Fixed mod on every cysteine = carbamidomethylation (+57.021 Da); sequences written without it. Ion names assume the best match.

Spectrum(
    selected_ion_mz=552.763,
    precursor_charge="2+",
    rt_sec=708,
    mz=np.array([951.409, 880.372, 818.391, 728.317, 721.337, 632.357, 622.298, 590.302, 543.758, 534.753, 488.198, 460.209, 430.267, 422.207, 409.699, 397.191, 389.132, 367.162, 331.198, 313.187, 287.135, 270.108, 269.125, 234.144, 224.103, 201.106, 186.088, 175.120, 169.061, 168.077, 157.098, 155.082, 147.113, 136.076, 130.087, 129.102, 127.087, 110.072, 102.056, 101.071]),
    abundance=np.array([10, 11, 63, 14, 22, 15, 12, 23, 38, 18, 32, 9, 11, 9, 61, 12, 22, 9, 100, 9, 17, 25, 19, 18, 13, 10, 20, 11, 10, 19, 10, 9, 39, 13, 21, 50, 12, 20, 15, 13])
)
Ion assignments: 147.11: y1, 234.14: y2, 331.20: y3, 430.27: y4, 590.30: y5, 721.34: y6, 818.39: y7, 409.70: y7 2+, 186.09: b2, 287.14: b3, 129.10: y1-H2O, 130.09: y1-NH3, 313.19: y3-H2O, 168.08: b2-H2O, 169.06: b2-NH3, 269.13: b3-H2O, 270.11: b3-NH3, 367.16: b4-NH3, 101.07: a1, 543.76: parent-H2O 2+, 389.13: int(PMC), 488.20: int(PMCV)
Candidates, best first:
1. QGTPMCVPSK (0.99)
PTMs: only the fixed ones
Elemental formula: C45H77N13O15S2
Calculated mass: 1103.5104 Da
Explained intensity: 74%
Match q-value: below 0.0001
Organism: Homo sapiens

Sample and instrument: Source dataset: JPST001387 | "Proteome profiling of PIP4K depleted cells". The sample was prepared from Homo sapiens. Sample conditions: strain: U2OS; material: cells. Proteins were digested with trypsin. Measured on Q Exactive.